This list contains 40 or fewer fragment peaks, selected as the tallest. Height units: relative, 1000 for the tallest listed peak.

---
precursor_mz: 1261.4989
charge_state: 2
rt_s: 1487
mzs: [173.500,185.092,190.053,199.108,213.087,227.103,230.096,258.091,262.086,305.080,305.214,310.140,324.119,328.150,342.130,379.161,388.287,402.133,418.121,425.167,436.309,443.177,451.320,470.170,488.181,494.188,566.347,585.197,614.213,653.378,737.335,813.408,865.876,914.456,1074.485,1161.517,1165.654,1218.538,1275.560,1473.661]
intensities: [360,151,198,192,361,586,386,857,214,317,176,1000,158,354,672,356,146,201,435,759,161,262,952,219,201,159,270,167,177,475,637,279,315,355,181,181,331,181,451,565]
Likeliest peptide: [Acetyl]-M[Oxidation]DPETC[Carbamidomethyl]PC[Carbamidomethyl]PTGGSC[Carbamidomethyl]TC[Carbamidomethyl]SDK[TMTpro]
How sure: 99%
Modified residues: acetylation on the N-terminus, oxidation on M1, carbamidomethylation on C6, carbamidomethylation on C8, carbamidomethylation on C14, carbamidomethylation on C16 and a TMTpro tag on K19
Monoisotopic mass: 2520.9860 Da
Mass error: -1.1 ppm
Bonds covered: 14 of 18
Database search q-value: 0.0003
Source protein: Metallothionein-3 (Mt3, P37361)
Neutral mass: 2520.983 Da
Assignments: 451.320 is y1; 566.347 is y2; 653.378 is y3; 813.408 is y4; 914.456 is y5; 1074.485 is y6; 1161.517 is y7; 1218.538 is y8; 1275.560 is y9; 1473.661 is y11; 737.335 is y11++; 865.876 is y13++; 190.053 is b1; 305.080 is b2; 402.133 is b3; 614.213 is b5-H2O; 310.140 is internal-PET-H2O; 324.119 is internal-DPE-H2O; 328.150 is internal-PET; 342.130 is internal-DPE; 418.121 is internal-C[Carbamidomethyl]PC[Carbamidomethyl]; 443.177 is internal-DPET; 488.181 is internal-PETC[Carbamidomethyl]; 305.214 is cleaved tag

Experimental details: The sample originates from Rattus norvegicus. Sample details: material: whole brain. The protease used was trypsin. Recorded with HCD fragmentation (instrument: Orbitrap Fusion).